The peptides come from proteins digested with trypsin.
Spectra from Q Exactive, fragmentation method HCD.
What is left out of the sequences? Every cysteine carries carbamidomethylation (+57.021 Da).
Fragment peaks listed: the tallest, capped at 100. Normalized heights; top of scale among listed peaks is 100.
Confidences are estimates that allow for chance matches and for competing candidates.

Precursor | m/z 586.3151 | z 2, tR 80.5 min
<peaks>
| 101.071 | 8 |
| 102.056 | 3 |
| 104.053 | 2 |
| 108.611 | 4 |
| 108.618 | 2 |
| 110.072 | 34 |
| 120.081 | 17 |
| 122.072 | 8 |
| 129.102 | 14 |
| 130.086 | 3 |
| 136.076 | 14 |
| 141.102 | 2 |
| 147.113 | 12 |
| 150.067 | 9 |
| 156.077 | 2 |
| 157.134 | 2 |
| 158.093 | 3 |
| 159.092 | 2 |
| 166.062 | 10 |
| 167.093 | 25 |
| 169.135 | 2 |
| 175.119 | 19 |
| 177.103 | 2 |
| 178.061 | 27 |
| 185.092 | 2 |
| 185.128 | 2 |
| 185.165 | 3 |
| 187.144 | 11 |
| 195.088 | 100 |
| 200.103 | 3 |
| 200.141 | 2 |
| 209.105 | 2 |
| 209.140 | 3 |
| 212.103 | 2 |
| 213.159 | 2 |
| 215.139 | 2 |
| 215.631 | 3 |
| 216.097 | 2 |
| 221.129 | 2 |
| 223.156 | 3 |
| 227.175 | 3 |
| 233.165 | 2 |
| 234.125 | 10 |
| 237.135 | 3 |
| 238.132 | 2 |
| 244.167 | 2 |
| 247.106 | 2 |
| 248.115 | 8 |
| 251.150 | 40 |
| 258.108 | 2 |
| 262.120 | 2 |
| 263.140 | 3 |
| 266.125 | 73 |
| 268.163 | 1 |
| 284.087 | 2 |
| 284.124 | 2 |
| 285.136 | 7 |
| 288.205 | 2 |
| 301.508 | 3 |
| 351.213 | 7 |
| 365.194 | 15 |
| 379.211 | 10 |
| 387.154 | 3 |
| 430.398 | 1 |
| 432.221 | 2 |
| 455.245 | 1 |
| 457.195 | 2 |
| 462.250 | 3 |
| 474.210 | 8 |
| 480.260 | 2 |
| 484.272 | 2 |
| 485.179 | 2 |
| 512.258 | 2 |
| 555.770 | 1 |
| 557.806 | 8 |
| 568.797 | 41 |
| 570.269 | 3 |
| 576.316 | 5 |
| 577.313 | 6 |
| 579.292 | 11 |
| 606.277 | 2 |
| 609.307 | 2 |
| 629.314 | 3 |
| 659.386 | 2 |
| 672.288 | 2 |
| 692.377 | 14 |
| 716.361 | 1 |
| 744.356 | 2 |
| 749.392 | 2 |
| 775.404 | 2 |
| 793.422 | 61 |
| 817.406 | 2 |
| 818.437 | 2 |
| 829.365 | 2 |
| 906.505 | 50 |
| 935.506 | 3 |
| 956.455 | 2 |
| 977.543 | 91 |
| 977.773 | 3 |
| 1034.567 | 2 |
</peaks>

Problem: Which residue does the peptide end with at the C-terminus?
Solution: Arginine (R)

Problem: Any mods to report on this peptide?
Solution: No.

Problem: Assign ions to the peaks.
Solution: y(1) +R 175.119 | y(3) +QE 432.221 | y(4) +F 579.292 | y(5) +I 692.377 | y(6) +T 793.422 | y(7) +I 906.505 | y(8) +A 977.543 | y(9)^2 +H 557.806 | b(2) +GH 195.088 | b(3) +A 266.125 | b(4) +I 379.211 | b(5) +T 480.260 | y(1)-NH3 158.093 | y(6)-H2O 775.404 | b(3)-H2O 248.115 | b(5)-H2O 462.250 | a(2) 167.093 | a(3) 238.132 | a(4) 351.213 | precursor-H2O^2 577.313 | AI-CO internal 157.134 | AI internal 185.128 | IT-CO internal 187.144 | HA internal 209.105 | IT internal 215.139 | QE internal 258.108 | immonium Q 101.071 | immonium E 102.056 | immonium H 110.072 | immonium F 120.081

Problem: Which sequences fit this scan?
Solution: GHAITIFQER, confident

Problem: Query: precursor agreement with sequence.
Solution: Error +0.9 ppm vs. calculated m/z 586.3146.

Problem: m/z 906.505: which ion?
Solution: m/z 906.505 is identified as y(7), representing the last 7 residues (ITIFQER), charge 1+.